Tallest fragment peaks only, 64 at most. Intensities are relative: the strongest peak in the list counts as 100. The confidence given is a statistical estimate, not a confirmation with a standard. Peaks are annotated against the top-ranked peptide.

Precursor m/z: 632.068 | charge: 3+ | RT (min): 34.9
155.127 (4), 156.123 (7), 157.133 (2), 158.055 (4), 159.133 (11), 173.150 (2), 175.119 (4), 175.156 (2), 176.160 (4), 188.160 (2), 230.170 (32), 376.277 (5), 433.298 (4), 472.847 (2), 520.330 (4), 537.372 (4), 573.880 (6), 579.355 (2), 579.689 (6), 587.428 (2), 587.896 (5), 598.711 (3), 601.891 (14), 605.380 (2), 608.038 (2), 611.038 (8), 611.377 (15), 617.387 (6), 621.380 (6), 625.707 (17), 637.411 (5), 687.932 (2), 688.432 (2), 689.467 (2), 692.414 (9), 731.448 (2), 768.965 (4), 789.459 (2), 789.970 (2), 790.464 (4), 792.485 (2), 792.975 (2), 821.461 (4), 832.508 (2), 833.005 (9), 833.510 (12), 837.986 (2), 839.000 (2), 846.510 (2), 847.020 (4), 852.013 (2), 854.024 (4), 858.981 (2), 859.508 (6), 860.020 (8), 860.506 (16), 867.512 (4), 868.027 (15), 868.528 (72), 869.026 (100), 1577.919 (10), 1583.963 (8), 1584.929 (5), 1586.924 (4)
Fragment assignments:
* 376.28 = y1 +K(+229.16)
* 433.30 = y2 +G
* 520.33 = y3 +S
* 621.38 = y4 +T
* 692.41 = y5 +A
* 821.46 = y6 +E
* 587.43 = b1 +(+229.16)-K(+229.16)
* 472.85 = b2(2+) +K(+229.16)
* 537.37 = b3(2+) +E
* 601.89 = b4(2+) +E
* 637.41 = b5(2+) +A
* 687.93 = b6(2+) +T
* 731.45 = b7(2+) +S
* 230.17 = whole tag
* 688.43 = b6(2+) isotope
Putative IDs:
- (+229.16)-K(+229.16)K(+229.16)EEATSGK(+229.16) (prob. 0.90)
PTMs: a TMT 6/10/11-plex tag on the N-terminus, a TMT 6/10/11-plex tag on K1, a TMT 6/10/11-plex tag on K2 and a TMT 6/10/11-plex tag on K9; Bond coverage: 8 of 8; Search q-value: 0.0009

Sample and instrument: Taxonomy: Mus musculus. Digestion protease: trypsin. The experiment used Q Exactive as its mass spectrometer.